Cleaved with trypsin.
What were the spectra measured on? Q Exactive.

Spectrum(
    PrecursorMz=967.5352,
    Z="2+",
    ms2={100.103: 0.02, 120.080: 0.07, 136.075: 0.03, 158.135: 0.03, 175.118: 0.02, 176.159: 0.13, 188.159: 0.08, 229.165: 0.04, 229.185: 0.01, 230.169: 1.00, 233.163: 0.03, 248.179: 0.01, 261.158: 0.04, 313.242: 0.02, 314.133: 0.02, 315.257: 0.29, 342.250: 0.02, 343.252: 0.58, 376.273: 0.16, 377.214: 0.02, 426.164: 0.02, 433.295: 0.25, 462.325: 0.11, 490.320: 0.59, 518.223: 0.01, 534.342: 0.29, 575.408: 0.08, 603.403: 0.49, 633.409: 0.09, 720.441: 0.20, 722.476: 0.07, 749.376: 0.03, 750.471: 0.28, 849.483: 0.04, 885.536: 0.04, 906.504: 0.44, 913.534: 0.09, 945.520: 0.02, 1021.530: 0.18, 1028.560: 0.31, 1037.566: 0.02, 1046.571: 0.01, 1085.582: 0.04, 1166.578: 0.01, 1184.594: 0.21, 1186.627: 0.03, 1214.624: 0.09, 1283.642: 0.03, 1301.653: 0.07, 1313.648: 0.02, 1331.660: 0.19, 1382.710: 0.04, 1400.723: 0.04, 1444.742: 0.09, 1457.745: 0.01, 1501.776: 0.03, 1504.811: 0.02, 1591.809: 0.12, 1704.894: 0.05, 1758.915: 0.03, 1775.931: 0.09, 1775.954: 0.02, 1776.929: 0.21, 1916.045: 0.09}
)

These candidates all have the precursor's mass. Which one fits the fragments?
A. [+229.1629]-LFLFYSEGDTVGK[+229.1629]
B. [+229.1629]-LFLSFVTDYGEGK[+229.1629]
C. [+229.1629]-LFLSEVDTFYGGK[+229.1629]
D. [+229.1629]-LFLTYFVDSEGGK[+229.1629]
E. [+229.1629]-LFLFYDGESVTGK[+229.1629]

The answer is E. Totals of matched b and y ions: 16 for A, 9 for B, 9 for C, 9 for D and 23 for E.

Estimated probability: 0.99
Peaks accounted for: {"imm F": 120.080, "imm Y": 136.075, "whole tag": 230.169, "FL-CO internal": 233.163, "FL internal": 261.158, "a1": 315.257, "b1": 343.252, "y1": 376.273, "FYD internal": 426.164, "y2": 433.295, "a2": 462.325, "b2": 490.320, "y3": 534.342, "a3": 575.408, "b3": 603.403, "y4": 633.409, "y5": 720.441, "a4": 722.476, "b4": 750.471, "y6": 849.483, "a5": 885.536, "y7": 906.504, "b5": 913.534, "y8": 1021.530, "b6": 1028.560, "b7": 1085.582, "y9-H2O": 1166.578, "y9": 1184.594, "a8": 1186.627, "b8": 1214.624, "b9-H2O": 1283.642, "b9": 1301.653, "y10-H2O": 1313.648, "y10": 1331.660, "b10-H2O": 1382.710, "b10": 1400.723, "y11": 1444.742, "b11": 1501.776, "y12": 1591.809}